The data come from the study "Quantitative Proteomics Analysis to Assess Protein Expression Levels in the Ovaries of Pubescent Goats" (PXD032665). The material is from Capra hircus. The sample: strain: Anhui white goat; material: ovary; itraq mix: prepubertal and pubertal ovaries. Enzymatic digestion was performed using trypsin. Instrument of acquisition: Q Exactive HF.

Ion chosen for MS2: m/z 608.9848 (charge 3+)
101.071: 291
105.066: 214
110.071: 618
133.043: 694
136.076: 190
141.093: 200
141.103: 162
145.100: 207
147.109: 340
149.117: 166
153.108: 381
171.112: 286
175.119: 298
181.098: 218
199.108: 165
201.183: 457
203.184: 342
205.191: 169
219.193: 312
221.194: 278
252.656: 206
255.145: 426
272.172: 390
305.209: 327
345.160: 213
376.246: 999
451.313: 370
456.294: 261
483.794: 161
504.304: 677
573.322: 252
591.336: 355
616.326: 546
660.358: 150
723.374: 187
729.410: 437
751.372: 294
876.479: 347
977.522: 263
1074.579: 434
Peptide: [iTRAQ8plex]-AQSC[Carbamidomethyl]PTFLC[Carbamidomethyl]ALPR [0.99]
Modifications: an iTRAQ 8-plex tag on the N-terminus, carbamidomethylation on C4 and carbamidomethylation on C9
Molecular formula: C72[13C]7H129N22[15N]O22S2
Intensity explained: 59%
Measured neutral mass: 1823.933 Da
Order taken from the database: A10-L11
Matched peaks:
  101.071 imm(Q)
  133.043 imm(C(cam))
  171.112 internal PT-CO
  175.119 y(1)
  181.098 internal PT-H2O
  199.108 internal PT
  255.145 y(2)-NH3
  272.172 y(2)
  345.160 internal LC[Carbamidomethyl]A
  376.246 b(1)
  456.294 y(4)
  504.304 b(2)
  591.336 b(3)
  616.326 y(5)
  723.374 a(4)
  729.410 y(6)
  751.372 b(4)
  876.479 y(7)
  977.522 y(8)
  1074.579 y(9)